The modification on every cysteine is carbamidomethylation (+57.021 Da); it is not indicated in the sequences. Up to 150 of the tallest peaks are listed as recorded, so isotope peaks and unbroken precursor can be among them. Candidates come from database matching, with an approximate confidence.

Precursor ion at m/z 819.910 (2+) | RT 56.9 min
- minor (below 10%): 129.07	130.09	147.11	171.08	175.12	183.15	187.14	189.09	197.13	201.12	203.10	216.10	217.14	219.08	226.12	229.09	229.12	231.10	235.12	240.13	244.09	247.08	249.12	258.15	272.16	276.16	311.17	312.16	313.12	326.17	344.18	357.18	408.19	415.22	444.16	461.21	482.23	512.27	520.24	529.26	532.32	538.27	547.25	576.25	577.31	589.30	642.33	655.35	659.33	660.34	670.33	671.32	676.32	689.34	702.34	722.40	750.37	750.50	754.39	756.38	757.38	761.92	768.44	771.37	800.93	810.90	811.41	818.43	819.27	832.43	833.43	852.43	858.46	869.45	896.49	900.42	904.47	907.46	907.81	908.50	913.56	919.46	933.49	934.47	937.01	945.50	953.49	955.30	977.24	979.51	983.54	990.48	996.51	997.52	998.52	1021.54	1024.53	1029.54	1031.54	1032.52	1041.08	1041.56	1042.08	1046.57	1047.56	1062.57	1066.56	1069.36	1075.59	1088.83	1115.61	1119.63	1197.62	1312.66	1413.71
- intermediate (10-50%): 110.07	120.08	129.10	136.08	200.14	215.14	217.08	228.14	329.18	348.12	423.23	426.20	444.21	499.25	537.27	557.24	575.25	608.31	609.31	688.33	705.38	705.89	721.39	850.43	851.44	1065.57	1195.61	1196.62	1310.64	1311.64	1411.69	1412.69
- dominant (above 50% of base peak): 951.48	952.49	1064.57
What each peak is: 147.11 [y1+]; 276.16 [y2+]; 423.23 [y3+]; 537.27 [y4+]; 608.31 [y5+]; 721.39 [y6+]; 850.43 [y7+]; 951.48 [y8+]; 1064.57 [y9+]; 1195.61 [y10+]; 1310.64 [y11+]; 1411.69 [y12+]; 228.14 [b3+]; 329.18 [b4+]; 444.21 [b5+]; 575.25 [b6+]; 688.33 [b7+]; 129.10 [y1-H2O+]; 130.09 [y1-NH3+]; 258.15 [y2-H2O+]; 520.24 [y4-NH3+]; 832.43 [y7-H2O+]; 589.30 [y10-H2O++]; 311.17 [b4-H2O+]; 426.20 [b5-H2O+]; 557.24 [b6-H2O+]; 670.33 [b7-H2O+]; 771.37 [b8-H2O+]; 900.42 [b9-H2O+]; 200.14 [a3+]; 547.25 [a6+]; 660.34 [a7+]; 810.90 [p-H2O++]; 187.14 [int(IT-CO)]; 189.09 [int(TD-CO)]; 197.13 [int(IT-H2O)]; 203.10 [int(TE-CO)]; 215.14 [int(IT)]; 217.08 [int(TD)]; 219.08 [int(DM-CO)]; 231.10 [int(TE)]; 247.08 [int(DM)]; 272.16 [int(GIT)]; 326.17 [int(LTE-H2O)]; 344.18 [int(LTE)]; 348.12 [int(TDM)]; 415.22 [int(TELA)]; 461.21 [int(ITDM)]; 120.08 [imm. F]; 538.27 [y4+ isotope]; 576.25 [b6+ isotope]; 609.31 [y5+ isotope]; 689.34 [b7+ isotope]; 851.44 [y7+ isotope]; 952.49 [y8+ isotope]; 953.49 [y8+ 2nd isotope]; 1065.57 [y9+ isotope]; 1196.62 [y10+ isotope]; 1197.62 [y10+ 2nd isotope]; 1311.64 [y11+ isotope]; 1412.69 [y12+ isotope]
Possible identities:
- GGITDMLTELANFEK | very high, 99%
Formula: C71H115N17O25S
From protein: DNA polymerase beta (POLB, P06746)
Position in protein: 13-27
Species: Homo sapiens
Precursor neutral mass: 1637.805 Da

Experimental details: The sample was sourced from Homo sapiens. MS/MS fragmentation: HCD.